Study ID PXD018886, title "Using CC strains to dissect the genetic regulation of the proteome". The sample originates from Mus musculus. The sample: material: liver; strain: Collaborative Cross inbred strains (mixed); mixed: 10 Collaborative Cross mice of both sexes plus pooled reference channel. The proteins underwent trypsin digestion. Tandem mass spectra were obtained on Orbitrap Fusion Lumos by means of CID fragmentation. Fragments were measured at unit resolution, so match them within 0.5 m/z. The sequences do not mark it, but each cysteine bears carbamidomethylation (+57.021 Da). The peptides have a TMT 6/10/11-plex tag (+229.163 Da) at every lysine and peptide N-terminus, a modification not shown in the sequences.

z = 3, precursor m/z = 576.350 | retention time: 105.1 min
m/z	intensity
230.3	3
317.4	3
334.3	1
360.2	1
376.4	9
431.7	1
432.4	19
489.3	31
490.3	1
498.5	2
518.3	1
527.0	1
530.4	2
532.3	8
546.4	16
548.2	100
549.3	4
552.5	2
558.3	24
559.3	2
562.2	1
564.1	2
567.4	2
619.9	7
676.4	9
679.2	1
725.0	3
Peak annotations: y_1 at 376.4 | y_2 at 489.3 | y_2 M+1 at 490.3 | b_10²⁺ at 619.9 | b_11²⁺ at 676.4
Possible sequences:
  APLIEELGDALK (90%)
Chemical formula: C73[13C]8H137N15[15N]2O23 | Monoisotopic mass: 1726.0282 Da | Share of listed intensity explained: 23% | Backbone bonds with an ion: 2 of 11 | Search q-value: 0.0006 | Protein match: Protein SHQ1 homolog (Shq1, Q7TMX5) | Position in protein: 528-539 | Measured neutral mass: 1726.028 Da | Residues whose order the peaks leave open: A1-A10